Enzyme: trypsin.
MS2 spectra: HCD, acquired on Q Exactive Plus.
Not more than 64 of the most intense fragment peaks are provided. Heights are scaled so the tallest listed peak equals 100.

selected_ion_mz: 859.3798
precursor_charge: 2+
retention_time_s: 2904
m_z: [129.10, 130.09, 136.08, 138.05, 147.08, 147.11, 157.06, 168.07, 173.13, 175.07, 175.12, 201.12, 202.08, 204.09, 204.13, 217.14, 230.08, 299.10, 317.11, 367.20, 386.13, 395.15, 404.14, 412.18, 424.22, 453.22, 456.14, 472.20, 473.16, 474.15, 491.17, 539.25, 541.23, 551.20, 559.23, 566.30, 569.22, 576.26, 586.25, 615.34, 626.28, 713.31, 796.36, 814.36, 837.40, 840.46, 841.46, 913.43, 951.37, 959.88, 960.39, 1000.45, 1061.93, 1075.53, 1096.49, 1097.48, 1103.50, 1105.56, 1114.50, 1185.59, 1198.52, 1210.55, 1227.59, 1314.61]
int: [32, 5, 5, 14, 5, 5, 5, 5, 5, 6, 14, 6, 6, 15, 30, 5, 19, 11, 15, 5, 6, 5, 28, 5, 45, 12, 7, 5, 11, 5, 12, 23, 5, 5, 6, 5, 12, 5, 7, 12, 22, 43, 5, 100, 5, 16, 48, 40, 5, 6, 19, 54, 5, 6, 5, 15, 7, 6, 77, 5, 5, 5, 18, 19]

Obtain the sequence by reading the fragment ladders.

Since the precursor at m/z 859.3798 has charge 2+, its neutral mass is 1716.745 Da.

From the C-terminus, the y series, with water plus one proton (19.018) as its origin:
y1 147.11: +128.09 = K
y2 204.13: +57.02 = G
y3 367.20: +163.07 = Y
y4 424.22: +57.02 = G
y5 539.25: +115.03 = D
y6 626.28: +87.03 = S
y7 713.31: +87.03 = S
y8 814.36: +101.05 = T
y9 913.43: +99.07 = V
y10 1000.45: +87.02 = S
y11 1114.50: +114.05 = N
y12 1227.59: +113.09 = L/I
y13 1314.61: +87.02 = S
From the last y ion up to MH+: 403.14 = an unresolved gap

b ladder, starting at 1.007 for a proton, read from the N-terminus:
b2 175.07: +174.06 = maybe S + S
b4 404.14: +229.07 = a mass that would fit D + N
b5 491.17: +87.03 = S

Partial sequence: {174.06}{229.07}SLNSVTSSDGYGK. Each L may be isoleucine.

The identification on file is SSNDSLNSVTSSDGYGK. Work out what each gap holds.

The gap of 174.06 is SS, calculated 174.064.
The gap of 229.07 is ND, calculated 229.070.
The whole peptide comes to 1716.744 Da, against 1716.745 measured.

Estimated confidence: firm
Fragment annotation: {"147.11": "y1 +K", "204.13": "y2 +G", "367.20": "y3 +Y", "424.22": "y4 +G", "539.25": "y5 +D", "626.28": "y6 +S", "713.31": "y7 +S", "814.36": "y8 +T", "913.43": "y9 +V", "1000.45": "y10 +S", "1114.50": "y11 +N", "1227.59": "y12 +L", "1314.61": "y13 +S", "175.07": "b2 +SS", "404.14": "b4 +ND", "491.17": "b5 +S", "129.10": "y1-H2O", "130.09": "y1-NH3", "1096.49": "y11-H2O", "1097.48": "y11-NH3", "1210.55": "y12-NH3", "157.06": "b2-H2O", "386.13": "b4-H2O", "473.16": "b5-H2O", "474.15": "b5-NH3", "586.25": "b6-H2O", "147.08": "a2", "173.13": "int. SL-CO", "201.12": "int. SL", "202.08": "int. SN", "230.08": "int. ND", "299.10": "int. SND-H2O", "317.11": "int. SND", "136.08": "Y immonium"}